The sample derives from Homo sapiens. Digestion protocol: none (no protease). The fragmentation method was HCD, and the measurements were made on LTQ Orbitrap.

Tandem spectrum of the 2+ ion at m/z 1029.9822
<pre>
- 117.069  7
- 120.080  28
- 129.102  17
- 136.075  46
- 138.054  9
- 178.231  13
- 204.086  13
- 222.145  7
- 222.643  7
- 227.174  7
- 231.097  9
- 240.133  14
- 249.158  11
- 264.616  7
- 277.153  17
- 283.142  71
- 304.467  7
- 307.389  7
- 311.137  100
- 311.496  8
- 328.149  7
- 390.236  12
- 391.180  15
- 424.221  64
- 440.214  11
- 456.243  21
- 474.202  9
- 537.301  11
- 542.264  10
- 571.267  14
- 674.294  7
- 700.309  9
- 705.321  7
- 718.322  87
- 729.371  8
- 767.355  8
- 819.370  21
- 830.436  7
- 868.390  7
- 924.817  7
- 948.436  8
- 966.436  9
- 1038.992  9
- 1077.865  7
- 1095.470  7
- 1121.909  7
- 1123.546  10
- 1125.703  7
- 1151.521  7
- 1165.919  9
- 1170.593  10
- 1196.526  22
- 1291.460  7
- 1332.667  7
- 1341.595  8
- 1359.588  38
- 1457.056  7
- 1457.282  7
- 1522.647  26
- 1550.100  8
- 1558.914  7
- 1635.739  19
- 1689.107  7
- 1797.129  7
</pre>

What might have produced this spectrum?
{"FYLLYYTEFTPTEKDE": "99%"}

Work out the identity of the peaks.
120.080: immonium F; 136.075: immonium Y; 227.174: internal LL; 231.097: internal TE; 249.158: internal YL-CO; 277.153: internal YL; 283.142: a2+; 311.137: b2+; 328.149: internal PTE; 390.236: internal YLL; 391.180: y3+; 424.221: b3+; 440.214: internal LYY; 456.243: internal PTEK; 537.301: b4+; 571.267: internal PTEKD; 700.309: y6-H2O+; 718.322: y6+; 819.370: y7+; 966.436: y8+; 1095.470: y9+; 1196.526: y10+; 1359.588: y11+; 1522.647: y12+; 1635.739: y13+

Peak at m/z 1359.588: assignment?
m/z 1359.588 = y11+; the last 11 residues (YTEFTPTEKDE), charge 1+.